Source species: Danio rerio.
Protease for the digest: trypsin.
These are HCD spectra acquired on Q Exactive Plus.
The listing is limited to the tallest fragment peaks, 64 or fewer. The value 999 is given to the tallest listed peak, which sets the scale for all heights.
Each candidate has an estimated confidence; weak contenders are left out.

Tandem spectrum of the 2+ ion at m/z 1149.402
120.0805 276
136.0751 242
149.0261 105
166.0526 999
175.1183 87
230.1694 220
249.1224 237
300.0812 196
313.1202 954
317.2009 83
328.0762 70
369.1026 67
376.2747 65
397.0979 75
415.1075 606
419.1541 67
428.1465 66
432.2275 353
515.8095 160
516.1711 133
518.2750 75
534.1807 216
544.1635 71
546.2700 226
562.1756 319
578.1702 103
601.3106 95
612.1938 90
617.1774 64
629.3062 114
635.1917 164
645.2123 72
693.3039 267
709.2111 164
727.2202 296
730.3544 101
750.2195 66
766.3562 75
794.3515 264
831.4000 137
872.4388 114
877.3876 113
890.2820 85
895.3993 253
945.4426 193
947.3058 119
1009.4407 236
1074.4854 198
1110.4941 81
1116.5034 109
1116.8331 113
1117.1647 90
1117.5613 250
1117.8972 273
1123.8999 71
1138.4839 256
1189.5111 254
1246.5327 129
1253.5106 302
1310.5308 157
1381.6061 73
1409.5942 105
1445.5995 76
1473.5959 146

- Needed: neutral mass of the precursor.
  By the relation M = (m/z − 1.00728) × 2, M is 2296.789 Da.

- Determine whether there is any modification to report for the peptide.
  Yes, it bears a TMT 6/10/11-plex tag on the N-terminus, oxidation on M4, phosphorylation on S13 and oxidation on M17.

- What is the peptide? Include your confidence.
  [+229.1629]-SDNM[+15.9949]TTNEDGYDS[+79.9663]DDFM[+15.9949]
Match confidence: high

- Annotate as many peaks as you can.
  120.0805 imm. F, 136.0751 imm. Y, 166.0526 y1, 230.1694 tag ion, 249.1224 y2-CH4SO, 313.1202 y2, 317.2009 b1, 428.1465 y3, 432.2275 b2, 518.2750 a3, 546.2700 b3, 612.1938 y5-H3PO4, 629.3062 b4-CH4SO, 693.3039 b4, 727.2202 y6-H3PO4, 730.3544 b5-CH4SO, 766.3562 a5, 794.3515 b5, 831.4000 b6-CH4SO, 877.3876 b6-H2O, 890.2820 y7-H3PO4, 895.3993 b6, 945.4426 b7-CH4SO, 947.3058 y8-H3PO4, 1009.4407 b7, 1074.4854 b8-CH4SO, 1110.4941 a8, 1138.4839 b8, 1189.5111 b9-CH4SO, 1246.5327 b10-CH4SO, 1253.5106 b9, 1310.5308 b10, 1409.5942 b11-CH4SO, 1445.5995 a11, 1473.5959 b11

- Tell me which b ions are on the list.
  b1, b2, b3, b4, b5, b6, b7, b8, b9, b10 and b11.

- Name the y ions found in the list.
  y1, y2 and y3.